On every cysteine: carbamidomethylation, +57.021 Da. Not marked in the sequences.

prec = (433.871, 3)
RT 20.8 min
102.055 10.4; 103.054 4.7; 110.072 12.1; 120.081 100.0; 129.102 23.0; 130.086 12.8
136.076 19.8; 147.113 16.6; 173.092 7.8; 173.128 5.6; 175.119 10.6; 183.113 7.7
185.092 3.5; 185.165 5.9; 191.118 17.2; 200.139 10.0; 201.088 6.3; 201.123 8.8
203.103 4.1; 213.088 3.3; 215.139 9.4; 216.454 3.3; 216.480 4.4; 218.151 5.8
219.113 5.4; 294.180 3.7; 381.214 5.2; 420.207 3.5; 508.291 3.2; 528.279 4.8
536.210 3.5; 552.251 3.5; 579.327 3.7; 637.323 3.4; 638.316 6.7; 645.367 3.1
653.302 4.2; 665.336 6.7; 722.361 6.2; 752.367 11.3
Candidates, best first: {"FAETEGHFYAK": 0.99}
PTMs: none
Elemental formula: C61H82N14O18
Calculated mass: 1298.5932 Da
Matched intensity: 71%
Cleavages seen: 7 of 10
Organism: Echinococcus multilocularis
Observed mass: 1298.591 Da
Residues the ladder does not order: F1-A2, E3-E5
Interpreted peaks: 120.081 [immonium F], 129.102 [y1-18], 136.076 [immonium Y], 191.118 [a2], 147.113 [y1], 130.086 [y1-17], 110.072 [immonium H], 102.055 [immonium E], 200.139 [y2-18], 201.123 [y2-17], 173.092 [internal AE-28], 665.336 [y5], 201.088 [internal AE], 722.361 [y6], 218.151 [y2], 219.113 [b2], 381.214 [y3], 528.279 [y4]

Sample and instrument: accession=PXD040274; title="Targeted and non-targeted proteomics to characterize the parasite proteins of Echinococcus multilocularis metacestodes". Taxonomy: Echinococcus multilocularis. Experimental condition: material: metacestode vesicle tissue; method: nanoLC C18, Q Exactive, data-dependent label-free. The peptides come from proteins digested with trypsin. Spectra were acquired by HCD fragmentation.